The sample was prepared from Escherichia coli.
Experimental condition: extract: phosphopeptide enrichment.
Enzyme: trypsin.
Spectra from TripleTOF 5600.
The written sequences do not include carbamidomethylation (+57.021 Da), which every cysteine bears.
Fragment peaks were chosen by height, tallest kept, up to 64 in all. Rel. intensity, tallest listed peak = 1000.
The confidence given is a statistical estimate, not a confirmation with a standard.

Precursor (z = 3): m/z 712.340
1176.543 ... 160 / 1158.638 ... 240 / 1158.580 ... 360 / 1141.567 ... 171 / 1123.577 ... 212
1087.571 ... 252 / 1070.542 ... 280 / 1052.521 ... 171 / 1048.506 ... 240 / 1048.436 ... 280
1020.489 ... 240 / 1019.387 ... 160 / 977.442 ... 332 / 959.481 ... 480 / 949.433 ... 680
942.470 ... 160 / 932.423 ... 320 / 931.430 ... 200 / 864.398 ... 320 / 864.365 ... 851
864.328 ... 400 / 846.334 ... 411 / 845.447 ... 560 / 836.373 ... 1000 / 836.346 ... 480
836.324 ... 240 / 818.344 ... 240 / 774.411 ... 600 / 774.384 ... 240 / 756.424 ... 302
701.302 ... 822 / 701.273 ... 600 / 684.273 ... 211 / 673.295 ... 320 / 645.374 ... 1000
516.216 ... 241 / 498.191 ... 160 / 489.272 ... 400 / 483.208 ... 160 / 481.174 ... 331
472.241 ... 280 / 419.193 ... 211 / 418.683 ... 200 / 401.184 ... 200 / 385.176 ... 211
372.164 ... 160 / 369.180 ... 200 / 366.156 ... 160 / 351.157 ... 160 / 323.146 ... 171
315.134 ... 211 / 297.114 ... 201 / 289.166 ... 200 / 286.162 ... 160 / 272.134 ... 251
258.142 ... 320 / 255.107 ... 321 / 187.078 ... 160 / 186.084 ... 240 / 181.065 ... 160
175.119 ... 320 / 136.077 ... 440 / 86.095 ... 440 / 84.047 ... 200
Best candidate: EDRDANYIAQNAEGVTVNR, high, 99%
Molecular formula: C87H139N29O34
Theoretical neutral mass: 2134.0039 Da
Explained intensity: 48%
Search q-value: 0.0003
Protein: Formate dehydrogenase-O major subunit (fdoG, P32176)
Taxon: Escherichia coli
Measured neutral mass: 2133.998 Da
Fragment assignments: immonium L/I 86.095 | immonium Y 136.077 | y1 175.119 | y2-17 272.134 | y5-17(2+) 286.162 | y2 289.166 | b3 401.184 | y4 489.272 | b4-18 498.191 | b9-17(2+) 516.216 | y6 645.374 | a6 673.295 | b6 701.273 | y7 774.411 | y8 845.447 | b7-18 846.334 | b7 864.365 | y9-17 942.470 | a8 949.433 | y9 959.481 | b8 977.442 | y10-17 1070.542 | y11-17 1141.567 | y11 1158.580 | b10 1176.543